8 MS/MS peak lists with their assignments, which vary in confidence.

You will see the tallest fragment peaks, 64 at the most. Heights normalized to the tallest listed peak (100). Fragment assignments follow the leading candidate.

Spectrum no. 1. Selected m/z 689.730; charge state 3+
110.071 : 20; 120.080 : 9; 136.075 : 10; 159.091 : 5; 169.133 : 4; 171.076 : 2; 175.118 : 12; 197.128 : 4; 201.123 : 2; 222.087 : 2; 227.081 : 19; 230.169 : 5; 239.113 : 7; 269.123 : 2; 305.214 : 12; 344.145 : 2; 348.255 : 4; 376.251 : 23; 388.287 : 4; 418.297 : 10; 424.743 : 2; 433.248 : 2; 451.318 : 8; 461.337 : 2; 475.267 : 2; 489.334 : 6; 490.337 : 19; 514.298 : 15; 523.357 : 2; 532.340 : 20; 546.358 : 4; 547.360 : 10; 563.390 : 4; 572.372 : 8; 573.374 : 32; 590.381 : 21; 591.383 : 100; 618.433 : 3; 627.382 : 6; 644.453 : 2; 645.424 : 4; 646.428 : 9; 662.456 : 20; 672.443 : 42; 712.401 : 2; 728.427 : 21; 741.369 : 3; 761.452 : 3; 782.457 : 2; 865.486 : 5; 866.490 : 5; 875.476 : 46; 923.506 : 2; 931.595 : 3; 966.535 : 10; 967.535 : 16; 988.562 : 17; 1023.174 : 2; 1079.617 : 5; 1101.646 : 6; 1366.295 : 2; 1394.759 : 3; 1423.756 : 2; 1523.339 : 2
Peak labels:
ion	m/z
y1 +R	175.118
y4 +PLE	514.298
y5 +L	627.382
y6 +T	728.427
y7 +H	865.486
y7++	433.248
y8 +T	966.535
y9 +I	1079.617
b1 +[TMTpro]-L	418.297
b2 +N	532.340
b3 +I	645.424
b5 +DD	875.476
b6 +L	988.562
b7 +I	1101.646
int. IDD	344.145
immonium H	110.071
intact tag	305.214
Call: [TMTpro]-LNIDDLITHTLPLER (99%)
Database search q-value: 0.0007

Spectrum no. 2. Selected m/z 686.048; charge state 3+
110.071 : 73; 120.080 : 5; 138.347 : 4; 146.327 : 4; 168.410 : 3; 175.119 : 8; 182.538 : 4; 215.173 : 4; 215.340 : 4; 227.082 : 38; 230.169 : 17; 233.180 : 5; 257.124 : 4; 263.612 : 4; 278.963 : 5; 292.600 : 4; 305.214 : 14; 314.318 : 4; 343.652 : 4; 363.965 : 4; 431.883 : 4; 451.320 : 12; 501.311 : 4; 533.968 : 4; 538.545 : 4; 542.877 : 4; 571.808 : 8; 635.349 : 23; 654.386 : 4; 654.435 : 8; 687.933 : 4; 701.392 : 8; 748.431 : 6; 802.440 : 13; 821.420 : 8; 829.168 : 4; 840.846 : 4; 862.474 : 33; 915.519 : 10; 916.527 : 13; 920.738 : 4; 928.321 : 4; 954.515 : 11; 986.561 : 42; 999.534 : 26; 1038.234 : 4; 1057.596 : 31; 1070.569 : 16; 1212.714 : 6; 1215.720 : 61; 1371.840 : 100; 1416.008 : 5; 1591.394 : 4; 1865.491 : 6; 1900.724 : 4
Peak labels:
ion	m/z
y1 +R	175.119
y5	501.311
y7 +AE	701.392
y8 +T	802.440
y9 +L	915.519
y10 +A	986.561
y11 +A	1057.596
b3 +[TMTpro]-LGC[Carbamidomethyl]	635.349
b4 +L	748.431
b5 +N	862.474
b6 +H	999.534
b7 +A	1070.569
immonium H	110.071
intact tag	305.214
Call: [TMTpro]-LGC[Carbamidomethyl]LNHAALTAEAIAAR (99%)
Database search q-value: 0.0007

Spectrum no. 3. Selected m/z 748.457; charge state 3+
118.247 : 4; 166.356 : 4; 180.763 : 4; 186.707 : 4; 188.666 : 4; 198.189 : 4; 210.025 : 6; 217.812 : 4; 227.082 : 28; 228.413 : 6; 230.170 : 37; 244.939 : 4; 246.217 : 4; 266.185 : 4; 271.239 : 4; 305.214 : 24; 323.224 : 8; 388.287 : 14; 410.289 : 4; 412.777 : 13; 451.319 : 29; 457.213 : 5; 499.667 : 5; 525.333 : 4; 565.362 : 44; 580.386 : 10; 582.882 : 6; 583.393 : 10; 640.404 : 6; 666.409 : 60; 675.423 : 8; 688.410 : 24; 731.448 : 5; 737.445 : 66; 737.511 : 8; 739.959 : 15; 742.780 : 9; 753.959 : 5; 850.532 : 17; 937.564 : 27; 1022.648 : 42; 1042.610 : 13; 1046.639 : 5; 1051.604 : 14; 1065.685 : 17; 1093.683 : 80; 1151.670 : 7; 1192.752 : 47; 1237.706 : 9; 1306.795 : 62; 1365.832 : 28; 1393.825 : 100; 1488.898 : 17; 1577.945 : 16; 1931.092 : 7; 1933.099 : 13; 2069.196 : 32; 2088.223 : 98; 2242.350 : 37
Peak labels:
ion	m/z
y1 +K[TMTpro]	451.319
y2 +N	565.362
y3 +T	666.409
y4 +A	737.445
y5 +L	850.532
y6 +S	937.564
y7 +N	1051.604
b1 +[TMTpro]-K[TMTpro]	737.511
b2++ +S	412.777
b4 +PT	1022.648
b5 +A	1093.683
b6 +V	1192.752
b7 +N	1306.795
b8 +S	1393.825
b9++ +L	753.959
b10 +A	1577.945
b8-H2O++	688.410
b9-H2O	1488.898
a5	1065.685
a8	1365.832
p-NH3+++	742.780
intact tag	305.214
Call: [TMTpro]-K[TMTpro]SPTAVNSLATNK[TMTpro] (99%)
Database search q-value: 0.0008

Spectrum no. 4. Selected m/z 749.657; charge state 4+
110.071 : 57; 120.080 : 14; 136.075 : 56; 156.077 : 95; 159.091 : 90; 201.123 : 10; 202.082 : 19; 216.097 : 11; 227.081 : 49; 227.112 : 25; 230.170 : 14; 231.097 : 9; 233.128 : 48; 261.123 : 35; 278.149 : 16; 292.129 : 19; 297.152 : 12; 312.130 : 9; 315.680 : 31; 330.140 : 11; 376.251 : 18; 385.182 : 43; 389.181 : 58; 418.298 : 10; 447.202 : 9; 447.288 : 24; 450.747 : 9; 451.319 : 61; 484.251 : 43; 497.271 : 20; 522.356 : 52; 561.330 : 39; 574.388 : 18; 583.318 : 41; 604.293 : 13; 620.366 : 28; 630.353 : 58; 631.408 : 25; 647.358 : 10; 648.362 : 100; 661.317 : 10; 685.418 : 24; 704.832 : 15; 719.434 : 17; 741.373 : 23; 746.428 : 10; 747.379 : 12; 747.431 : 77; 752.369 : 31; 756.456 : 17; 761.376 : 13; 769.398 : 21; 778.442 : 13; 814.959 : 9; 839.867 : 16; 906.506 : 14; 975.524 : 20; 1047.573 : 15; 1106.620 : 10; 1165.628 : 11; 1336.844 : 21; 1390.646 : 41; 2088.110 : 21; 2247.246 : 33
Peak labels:
ion	m/z
y1 +K[TMTpro]	451.319
y2 +A	522.356
y3 +Y	685.418
y4 +A	756.456
b1 +[TMTpro]-L	418.298
b3 +GV	574.388
b4 +G	631.408
b5 +M[Oxidation]	778.442
b6 +Q	906.506
b8 +SL	1106.620
b7-H2O	975.524
immonium Y	136.075
Call: [TMTpro]-LGVGM[Oxidation]QSLGLTEVAYQNSAAYAK[TMTpro] (90%)
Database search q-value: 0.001

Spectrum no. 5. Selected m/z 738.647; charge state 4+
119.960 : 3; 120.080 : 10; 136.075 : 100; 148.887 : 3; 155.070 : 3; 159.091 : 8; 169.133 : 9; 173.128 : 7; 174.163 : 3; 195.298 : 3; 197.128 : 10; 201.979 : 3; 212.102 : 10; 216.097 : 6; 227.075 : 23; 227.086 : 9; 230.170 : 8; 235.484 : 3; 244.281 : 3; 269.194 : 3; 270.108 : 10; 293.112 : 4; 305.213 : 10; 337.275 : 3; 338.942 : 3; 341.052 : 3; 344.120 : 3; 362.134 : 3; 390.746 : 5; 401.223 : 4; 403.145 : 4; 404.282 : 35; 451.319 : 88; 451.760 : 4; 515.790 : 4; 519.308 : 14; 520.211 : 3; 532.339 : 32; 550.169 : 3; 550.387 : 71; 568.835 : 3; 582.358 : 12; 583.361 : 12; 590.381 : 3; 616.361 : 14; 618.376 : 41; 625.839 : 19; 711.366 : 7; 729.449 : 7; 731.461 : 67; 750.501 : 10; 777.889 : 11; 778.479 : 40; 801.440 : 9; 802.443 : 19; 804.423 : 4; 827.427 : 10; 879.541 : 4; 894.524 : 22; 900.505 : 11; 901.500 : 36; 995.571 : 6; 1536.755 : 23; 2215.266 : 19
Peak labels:
ion	m/z
y1 +K[TMTpro]	451.319
y2 +V	550.387
y4 +SL	750.501
y5 +E	879.541
b1 +[TMTpro]-V	404.282
b2 +D	519.308
b3 +V	618.376
b4 +I	731.461
b5 +Y	894.524
b6 +T	995.571
b11-NH3	1536.755
a3	590.381
int. TN	216.097
int. YE	293.112
int. DNN	344.120
immonium Y	136.075
intact tag	305.213
Call: [TMTpro]-VDVIYTNTDNNVVSAYESLVK[TMTpro] (90%)
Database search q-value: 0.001

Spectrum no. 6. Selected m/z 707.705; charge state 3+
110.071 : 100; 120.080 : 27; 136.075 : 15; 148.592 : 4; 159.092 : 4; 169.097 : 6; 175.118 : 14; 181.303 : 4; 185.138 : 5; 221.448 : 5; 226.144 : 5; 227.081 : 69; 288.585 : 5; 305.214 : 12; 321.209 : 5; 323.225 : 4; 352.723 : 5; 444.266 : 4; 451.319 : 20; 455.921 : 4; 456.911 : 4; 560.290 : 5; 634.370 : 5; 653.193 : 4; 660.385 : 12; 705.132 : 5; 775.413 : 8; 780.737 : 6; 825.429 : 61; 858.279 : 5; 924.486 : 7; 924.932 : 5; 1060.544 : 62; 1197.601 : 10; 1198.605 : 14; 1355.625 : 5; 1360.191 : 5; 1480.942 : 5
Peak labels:
ion	m/z
y1 +R	175.118
y6	660.385
y7 +D	775.413
y10 +GID	1060.544
y11 +H	1197.601
b4	825.429
immonium H	110.071
immonium Y	136.075
intact tag	305.214
y11 13C	1198.605
Call: [TMTpro]-YELDVHGIDDAVALMR (90%)
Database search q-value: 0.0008

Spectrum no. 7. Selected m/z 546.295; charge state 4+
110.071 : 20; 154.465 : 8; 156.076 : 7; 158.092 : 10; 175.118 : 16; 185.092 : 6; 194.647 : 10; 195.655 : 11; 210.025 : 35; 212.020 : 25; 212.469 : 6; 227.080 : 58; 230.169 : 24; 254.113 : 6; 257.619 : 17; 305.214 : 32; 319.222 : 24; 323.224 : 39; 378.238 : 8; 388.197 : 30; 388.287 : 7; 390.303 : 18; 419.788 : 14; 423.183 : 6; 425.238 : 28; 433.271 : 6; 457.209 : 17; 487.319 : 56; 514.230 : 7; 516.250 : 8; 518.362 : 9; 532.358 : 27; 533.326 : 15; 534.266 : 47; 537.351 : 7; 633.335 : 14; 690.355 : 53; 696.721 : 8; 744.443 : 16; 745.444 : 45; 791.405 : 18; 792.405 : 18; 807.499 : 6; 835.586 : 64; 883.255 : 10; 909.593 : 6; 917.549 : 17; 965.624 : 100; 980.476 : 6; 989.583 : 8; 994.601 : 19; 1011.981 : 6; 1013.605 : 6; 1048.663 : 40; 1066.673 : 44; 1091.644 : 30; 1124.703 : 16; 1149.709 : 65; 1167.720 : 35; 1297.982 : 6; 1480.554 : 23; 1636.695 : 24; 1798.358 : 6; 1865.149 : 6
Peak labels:
ion	m/z
y1 +R	175.118
b2 +[TMTpro]-ID	533.326
b3 +K[TMTpro]	965.624
b4 +T	1066.673
b5 +T	1167.720
y1-NH3	158.092
y4-CH4SO	534.266
y5-CH4SO	633.335
y6-CH4SO	690.355
y7-CH4SO	791.405
b4-H2O	1048.663
b5-H2O	1149.709
a1	390.303
intact tag	305.214
y7-CH4SO 13C	792.405
Call: [TMTpro]-IDK[TMTpro]TTC[Carbamidomethyl]TGVEM[Oxidation]FR (90%)
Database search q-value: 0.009

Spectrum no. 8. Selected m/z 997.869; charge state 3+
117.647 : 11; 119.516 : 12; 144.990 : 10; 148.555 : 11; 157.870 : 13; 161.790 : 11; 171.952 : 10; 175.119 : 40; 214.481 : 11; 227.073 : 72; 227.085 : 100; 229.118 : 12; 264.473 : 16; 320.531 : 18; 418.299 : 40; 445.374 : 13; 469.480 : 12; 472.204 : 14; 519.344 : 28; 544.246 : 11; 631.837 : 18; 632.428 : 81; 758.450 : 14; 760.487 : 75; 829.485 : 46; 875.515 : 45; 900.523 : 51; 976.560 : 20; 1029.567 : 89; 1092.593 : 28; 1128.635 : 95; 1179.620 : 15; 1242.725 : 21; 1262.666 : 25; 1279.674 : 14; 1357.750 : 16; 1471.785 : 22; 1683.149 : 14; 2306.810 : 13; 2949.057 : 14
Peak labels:
ion	m/z
y1 +R	175.119
y6	758.450
y7 +A	829.485
y8 +A	900.523
y9 +E	1029.567
y10 +V	1128.635
y13 +DDI	1471.785
b1 +[TMTpro]-I	418.299
b2 +T	519.344
b3 +L	632.428
b4 +Q	760.487
b5 +D	875.515
b6 +T	976.560
b9 +DST	1279.674
int. DI	229.118
int. LQDD	472.204
Call: [TMTpro]-ITLQDTDSTLQDDIVEAATQQLIR (65%); else [TMTpro]-ITLQDTDSTLQDDLVEAATQQLIR (35%)
These differ only by I and L, which have the same mass.

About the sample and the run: Protein cleavage by trypsin. Acquisition was done on Orbitrap Exploris 480. Note that fragments of known charge are reported as if singly charged.